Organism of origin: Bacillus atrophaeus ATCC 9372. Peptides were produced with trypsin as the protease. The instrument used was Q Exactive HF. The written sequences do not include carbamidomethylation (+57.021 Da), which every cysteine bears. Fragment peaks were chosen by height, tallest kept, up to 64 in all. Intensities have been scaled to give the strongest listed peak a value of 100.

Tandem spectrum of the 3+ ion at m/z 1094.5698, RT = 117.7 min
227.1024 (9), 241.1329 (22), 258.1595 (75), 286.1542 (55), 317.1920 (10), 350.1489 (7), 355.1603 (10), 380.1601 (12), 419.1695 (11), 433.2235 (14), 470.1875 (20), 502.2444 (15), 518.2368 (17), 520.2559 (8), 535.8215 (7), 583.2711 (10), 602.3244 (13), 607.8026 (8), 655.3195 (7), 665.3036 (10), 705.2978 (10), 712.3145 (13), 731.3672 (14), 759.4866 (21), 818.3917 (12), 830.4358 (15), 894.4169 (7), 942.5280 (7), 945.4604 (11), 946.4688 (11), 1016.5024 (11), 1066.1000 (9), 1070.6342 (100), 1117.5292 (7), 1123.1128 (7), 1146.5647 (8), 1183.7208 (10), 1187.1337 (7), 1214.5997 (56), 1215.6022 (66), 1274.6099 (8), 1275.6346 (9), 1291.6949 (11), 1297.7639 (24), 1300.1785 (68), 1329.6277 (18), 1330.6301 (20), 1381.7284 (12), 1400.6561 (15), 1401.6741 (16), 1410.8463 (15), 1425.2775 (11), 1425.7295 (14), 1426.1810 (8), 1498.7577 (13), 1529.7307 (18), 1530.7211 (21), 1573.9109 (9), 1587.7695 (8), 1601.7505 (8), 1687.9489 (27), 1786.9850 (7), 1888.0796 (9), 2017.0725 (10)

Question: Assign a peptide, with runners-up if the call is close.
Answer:
- WVFSYPEQDIETVNYLNIPVDRPVLFK: confident

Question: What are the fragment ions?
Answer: 1070.6342 y9; 258.1595 a2; 1300.1785 y22^2+; 286.1542 b2; 1687.9489 y14; 1297.7639 y11; 759.4866 y6; 470.1875 int(PEQD); 502.2444 b4-18; 1410.8463 y12; 433.2235 b3; 1498.7577 y25^2+; 712.3145 int(PEQDIE); 1381.7284 y23^2+; 1183.7208 y10; 355.1603 int(PEQ); 583.2711 int(PEQDI); 665.3036 b5-18; 1888.0796 y16; 1573.9109 y13; 227.1024 int(PE); 520.2559 b4; 1123.1128 y19^2+; 535.8215 y9^2+; 1187.1337 y20^2+
Probably co-isolated: SPYEEVLKEAQSLGFAEADPTADVEGLDAAR (3+, m/z 1093.53): 317.1920 y3; 602.3244 y6; 731.3672 y7; 818.3917 b7; 830.4358 y8; 945.4604 y9; 1016.5024 y10; 1146.5647 b10; 1214.5997 y12; 1329.6277 y13; 1400.6561 y14